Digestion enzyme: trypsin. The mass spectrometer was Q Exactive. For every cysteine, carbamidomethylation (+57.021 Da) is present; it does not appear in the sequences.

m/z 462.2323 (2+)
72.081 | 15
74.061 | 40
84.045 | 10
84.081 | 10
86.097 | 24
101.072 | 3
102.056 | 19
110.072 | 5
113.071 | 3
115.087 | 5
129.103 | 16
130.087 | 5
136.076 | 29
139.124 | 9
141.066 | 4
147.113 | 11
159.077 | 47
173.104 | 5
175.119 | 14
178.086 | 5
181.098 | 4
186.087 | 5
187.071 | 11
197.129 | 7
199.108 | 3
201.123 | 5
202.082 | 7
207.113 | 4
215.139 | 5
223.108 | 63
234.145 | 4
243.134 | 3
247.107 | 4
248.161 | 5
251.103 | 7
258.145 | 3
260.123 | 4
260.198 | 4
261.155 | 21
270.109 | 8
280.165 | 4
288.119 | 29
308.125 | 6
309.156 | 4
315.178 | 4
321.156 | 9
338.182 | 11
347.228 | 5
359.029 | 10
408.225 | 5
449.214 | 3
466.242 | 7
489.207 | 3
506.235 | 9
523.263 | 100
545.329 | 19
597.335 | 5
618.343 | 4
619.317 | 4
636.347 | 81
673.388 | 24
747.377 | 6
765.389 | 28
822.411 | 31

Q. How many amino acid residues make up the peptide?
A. 8 residues.

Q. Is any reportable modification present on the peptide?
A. None to report.

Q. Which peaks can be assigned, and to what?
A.
74.061: a(1)
84.045: imm E-H2O
86.097: imm L/I
101.072: imm Q
102.056: imm E
136.076: imm Y
141.066: b(2)-H2O
159.077: b(2)
175.119: y(1)
186.087: internal-GQ
187.071: internal-GE
215.139: internal-EL-CO
243.134: internal-EL
260.123: a(3)
270.109: b(3)-H2O
288.119: b(3)
321.156: y(2)-NH3
338.182: y(2)
449.214: y(3)-NH3
466.242: y(3)
506.235: y(4)-NH3
523.263: y(4)
619.317: y(5)-NH3
636.347: y(5)
747.377: y(6)-H2O
765.389: y(6)
822.411: y(7)

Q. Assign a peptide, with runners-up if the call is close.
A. TGELGQYR
Posterior probability: 99%
Likely interfering peptide: SYGAPTVTK/2 at m/z 462.25, with y(1) 147.113, y(2) 248.161, b(2) 251.103, b(3) 308.125, y(3) 347.228, y(5) 545.329, y(7) 673.388